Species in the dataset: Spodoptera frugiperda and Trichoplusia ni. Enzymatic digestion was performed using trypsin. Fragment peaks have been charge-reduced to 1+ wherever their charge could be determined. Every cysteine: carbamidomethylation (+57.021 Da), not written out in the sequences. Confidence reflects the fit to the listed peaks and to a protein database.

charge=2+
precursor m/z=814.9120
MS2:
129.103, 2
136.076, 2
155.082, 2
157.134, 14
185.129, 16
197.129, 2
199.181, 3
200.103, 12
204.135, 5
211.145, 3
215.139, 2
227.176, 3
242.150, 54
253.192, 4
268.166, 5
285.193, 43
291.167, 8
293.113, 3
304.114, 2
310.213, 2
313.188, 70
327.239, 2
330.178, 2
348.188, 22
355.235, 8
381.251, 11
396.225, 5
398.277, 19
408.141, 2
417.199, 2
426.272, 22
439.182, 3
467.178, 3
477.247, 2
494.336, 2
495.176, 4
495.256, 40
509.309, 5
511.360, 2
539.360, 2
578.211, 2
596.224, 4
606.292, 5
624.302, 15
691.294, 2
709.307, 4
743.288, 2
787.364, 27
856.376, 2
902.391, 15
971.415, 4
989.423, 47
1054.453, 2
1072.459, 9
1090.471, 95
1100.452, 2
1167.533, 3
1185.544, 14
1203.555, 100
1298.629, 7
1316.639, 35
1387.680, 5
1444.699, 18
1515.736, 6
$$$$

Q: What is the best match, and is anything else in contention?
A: IAGAILTSDYEFGSGK (99%)

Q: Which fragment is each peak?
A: 204.14 y2; 291.17 y3; 348.19 y4; 495.26 y5; 624.30 y6; 787.36 y7; 902.39 y8; 989.42 y9; 1090.47 y10; 1203.56 y11; 1316.64 y12; 1387.68 y13; 1444.70 y14; 1515.74 y15; 185.13 b2; 242.15 b3; 313.19 b4; 426.27 b5; 539.36 b6; 129.10 y1-H2O; 330.18 y4-H2O; 477.25 y5-H2O; 606.29 y6-H2O; 971.42 y9-H2O; 1072.46 y10-H2O; 1185.54 y11-H2O; 1298.63 y12-H2O; 157.13 a2; 285.19 a4; 398.28 a5; 511.36 a6; 197.13 int LT-H2O; 199.18 int IL-CO; 200.10 int AGA; 215.14 int LT; 227.18 int IL; 293.11 int YE; 304.11 int TSD; 355.24 int GAIL; 408.14 int DYE; 417.20 int LTSD; 467.18 int TSDY; 495.18 int SDYE; 136.08 imm(Y)

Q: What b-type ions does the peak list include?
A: b2, b3, b4, b5 and b6.

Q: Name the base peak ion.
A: The ion y11 accounts for m/z 1203.555: the last 11 residues (LTSDYEFGSGK), charge 1+.

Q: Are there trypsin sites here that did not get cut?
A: Missed sites: 0.